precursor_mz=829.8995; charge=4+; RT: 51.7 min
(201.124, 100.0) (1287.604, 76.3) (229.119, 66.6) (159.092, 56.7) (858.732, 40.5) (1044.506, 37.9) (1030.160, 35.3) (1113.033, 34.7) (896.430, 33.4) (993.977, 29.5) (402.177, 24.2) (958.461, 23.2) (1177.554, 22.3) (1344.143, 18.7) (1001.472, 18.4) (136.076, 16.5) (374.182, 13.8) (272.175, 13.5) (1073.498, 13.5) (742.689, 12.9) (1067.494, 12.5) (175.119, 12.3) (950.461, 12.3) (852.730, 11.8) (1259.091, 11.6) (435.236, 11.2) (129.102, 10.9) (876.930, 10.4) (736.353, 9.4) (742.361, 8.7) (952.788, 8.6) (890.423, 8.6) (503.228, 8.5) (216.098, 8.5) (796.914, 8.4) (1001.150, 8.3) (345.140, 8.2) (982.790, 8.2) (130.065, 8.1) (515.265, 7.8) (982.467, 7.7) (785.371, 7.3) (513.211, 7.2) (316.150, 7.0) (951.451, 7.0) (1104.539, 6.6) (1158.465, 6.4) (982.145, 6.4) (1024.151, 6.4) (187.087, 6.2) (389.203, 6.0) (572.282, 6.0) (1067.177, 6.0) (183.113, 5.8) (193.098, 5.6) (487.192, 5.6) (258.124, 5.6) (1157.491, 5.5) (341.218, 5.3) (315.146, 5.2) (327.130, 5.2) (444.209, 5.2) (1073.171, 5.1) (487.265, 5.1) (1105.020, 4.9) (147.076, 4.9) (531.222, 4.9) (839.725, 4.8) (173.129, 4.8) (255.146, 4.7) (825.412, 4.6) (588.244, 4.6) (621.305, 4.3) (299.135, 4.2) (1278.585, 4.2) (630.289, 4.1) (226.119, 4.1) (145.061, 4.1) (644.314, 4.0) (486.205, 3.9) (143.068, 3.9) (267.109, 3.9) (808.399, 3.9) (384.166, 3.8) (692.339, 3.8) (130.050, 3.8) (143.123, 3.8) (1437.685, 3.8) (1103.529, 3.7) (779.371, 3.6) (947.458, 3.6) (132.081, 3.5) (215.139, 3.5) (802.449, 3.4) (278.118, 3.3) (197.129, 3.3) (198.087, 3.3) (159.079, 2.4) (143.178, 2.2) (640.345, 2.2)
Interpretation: VESGAWIGYEHTSFC(cam)GQQFILERGEYPR [0.99]
Mods: carbamidomethylation on C15; Chemical formula: C149H214N40O45S; Theoretical neutral mass: 3315.5407 Da; Error: +8.5 ppm; Backbone bonds with an ion: 21 of 27; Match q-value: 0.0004; Protein match: Beta-crystallin A3 (CRYBA1, P05813); Position in protein: 68-95; Protein's organism: Homo sapiens; Measured neutral mass: 3315.569 Da; Order taken from the database: G16-Q18, F19-E22, G24-E25
Labelled peaks: 136.076 immonium Y, 145.061 int. SG, 159.092 immonium W, 175.119 y1, 198.087 int. SGA-H2O, 201.124 a2, 216.098 int. SGA, 229.119 b2, 255.146 y2-NH3, 258.124 int. AW, 267.109 int. EH, 272.175 y2, 315.146 int. GAW, 316.150 b3, 345.140 int. ESGA, 389.203 y6++, 402.177 int. SGAW, 435.236 y3, 444.209 b5, 487.192 int. GYEH, 531.222 int. YEHT, 621.305 y5, 630.289 b6, 640.345 y10++, 742.361 y18+++, 742.689 y18+++ 13C, 785.371 y19+++, 796.914 y13++, 839.725 y20+++, 858.732 y21+++, 876.930 y14++, 896.430 y22+++, 950.461 y15++, 958.461 y23+++, 982.145 y24+++, 993.977 y16++, 1001.150 y25+++, 1030.160 y26+++, 1044.506 y17++, 1073.171 y27+++, 1073.498 y27+++ 13C, 1113.033 y18++, 1177.554 y19++, 1259.091 y20++, 1278.585 y21-H2O++, 1287.604 y21++, 1344.143 y22++

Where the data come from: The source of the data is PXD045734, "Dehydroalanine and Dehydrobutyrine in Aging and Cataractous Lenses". Sample origin: Homo sapiens. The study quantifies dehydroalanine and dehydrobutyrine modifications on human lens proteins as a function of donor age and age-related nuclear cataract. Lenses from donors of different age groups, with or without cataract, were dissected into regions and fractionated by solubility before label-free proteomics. Sample details: material: lens fiber cells; extract: urea-insoluble fraction; lens region: inner nucleus. Proteins were proteolysed with trypsin. The instrument in this experiment was Q Exactive; ions were fragmented by HCD.